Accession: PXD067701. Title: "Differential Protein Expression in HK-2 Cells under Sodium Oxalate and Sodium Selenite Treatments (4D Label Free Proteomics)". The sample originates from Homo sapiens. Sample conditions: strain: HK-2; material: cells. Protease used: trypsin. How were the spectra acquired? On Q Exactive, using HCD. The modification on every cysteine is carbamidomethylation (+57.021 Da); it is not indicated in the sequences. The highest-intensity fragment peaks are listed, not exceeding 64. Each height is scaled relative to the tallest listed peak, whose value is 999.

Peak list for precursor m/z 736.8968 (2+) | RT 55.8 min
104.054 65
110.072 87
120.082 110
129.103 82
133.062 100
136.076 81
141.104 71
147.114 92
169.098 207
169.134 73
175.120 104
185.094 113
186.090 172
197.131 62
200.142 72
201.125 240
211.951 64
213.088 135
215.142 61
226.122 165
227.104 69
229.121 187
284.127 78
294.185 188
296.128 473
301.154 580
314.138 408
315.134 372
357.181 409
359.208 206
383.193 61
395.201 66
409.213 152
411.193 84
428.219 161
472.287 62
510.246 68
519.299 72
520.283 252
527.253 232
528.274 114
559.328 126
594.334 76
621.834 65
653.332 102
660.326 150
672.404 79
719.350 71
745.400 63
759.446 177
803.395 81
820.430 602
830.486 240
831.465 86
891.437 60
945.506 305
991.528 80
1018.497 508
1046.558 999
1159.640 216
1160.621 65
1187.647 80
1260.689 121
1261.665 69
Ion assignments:
- y1, 175.120
- y3, 359.208
- y4, 472.287
- y5, 559.328
- y6, 672.404
- y7, 759.446
- y8, 830.486
- y9, 945.506
- y10, 1046.558
- y11, 1159.640
- y12, 1260.689
- b2, 213.088
- b3, 314.138
- b5, 528.274
- y12-H2O^2, 621.834
- b3-H2O, 296.128
- b4-H2O, 409.213
- a2, 185.094
Best candidate: DPTITDASLSLPSR
Estimated confidence: very strong, 99%
Runners-up: none
Modified residues: none
Cleavages seen: 11 of 13
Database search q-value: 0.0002
Taxon: Homo sapiens
Specificity: one end was not made by the enzyme
Stretches of unproven order: D1-P2, P12-S13